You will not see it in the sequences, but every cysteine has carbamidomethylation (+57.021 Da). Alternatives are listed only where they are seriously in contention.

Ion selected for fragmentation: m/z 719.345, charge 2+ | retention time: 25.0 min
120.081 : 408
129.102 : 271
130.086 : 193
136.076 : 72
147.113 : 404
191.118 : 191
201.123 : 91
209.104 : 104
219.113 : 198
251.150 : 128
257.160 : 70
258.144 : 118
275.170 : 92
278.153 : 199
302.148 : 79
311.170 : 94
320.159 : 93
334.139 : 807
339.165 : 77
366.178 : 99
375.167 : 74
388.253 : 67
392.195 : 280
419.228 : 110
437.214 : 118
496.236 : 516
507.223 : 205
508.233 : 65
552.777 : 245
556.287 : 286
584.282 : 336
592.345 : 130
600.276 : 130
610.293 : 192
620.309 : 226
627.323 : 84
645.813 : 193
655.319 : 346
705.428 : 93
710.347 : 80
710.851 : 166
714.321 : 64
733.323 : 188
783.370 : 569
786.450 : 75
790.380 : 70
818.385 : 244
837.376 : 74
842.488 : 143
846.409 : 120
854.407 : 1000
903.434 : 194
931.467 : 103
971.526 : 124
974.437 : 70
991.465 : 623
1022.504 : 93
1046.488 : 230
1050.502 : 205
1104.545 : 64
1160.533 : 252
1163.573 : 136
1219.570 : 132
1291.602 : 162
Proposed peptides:
1. FADLHAYLDNMK, probability 0.99
Elemental formula: C65H96N16O19S; Calculated mass: 1436.6758 Da; Share of listed intensity explained: 75%; Bond coverage: 11 of 11; Organism: Homo sapiens; Precursor neutral mass: 1436.675 Da; Order not shown by the fragments: none
Marked peaks: 147.113 = y1 +K, 278.153 = y2 +M, 392.195 = y3 +N, 507.223 = y4 +D, 620.309 = y5 +L, 783.370 = y6 +Y, 854.407 = y7 +A, 991.465 = y8 +H, 496.236 = y8²⁺, 1104.545 = y9 +L, 552.777 = y9²⁺, 1219.570 = y10 +D, 610.293 = y10²⁺, 645.813 = y11²⁺ +A, 219.113 = b2 +FA, 334.139 = b3 +D, 584.282 = b5 +LH, 655.319 = b6 +A, 818.385 = b7 +Y, 931.467 = b8 +L, 1046.488 = b9 +D, 1160.533 = b10 +N, 129.102 = y1-H2O, 130.086 = y1-NH3, 375.167 = y3-NH3, 837.376 = y7-NH3, 974.437 = y8-NH3, 191.118 = a2, 556.287 = a5, 627.323 = a6, 209.104 = int HA, 251.150 = int LH, 366.178 = int DLH, 437.214 = int ADLH, 120.081 = F immonium, 136.076 = Y immonium

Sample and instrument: Sample origin: Homo sapiens. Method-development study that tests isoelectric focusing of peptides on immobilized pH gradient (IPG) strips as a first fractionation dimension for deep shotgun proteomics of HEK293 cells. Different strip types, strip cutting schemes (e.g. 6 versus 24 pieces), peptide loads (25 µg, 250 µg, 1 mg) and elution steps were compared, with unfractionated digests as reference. Recorded for this sample: run type: fraction series; strain: HEK293; material: cells; fraction: 12. Fragmentation: HCD.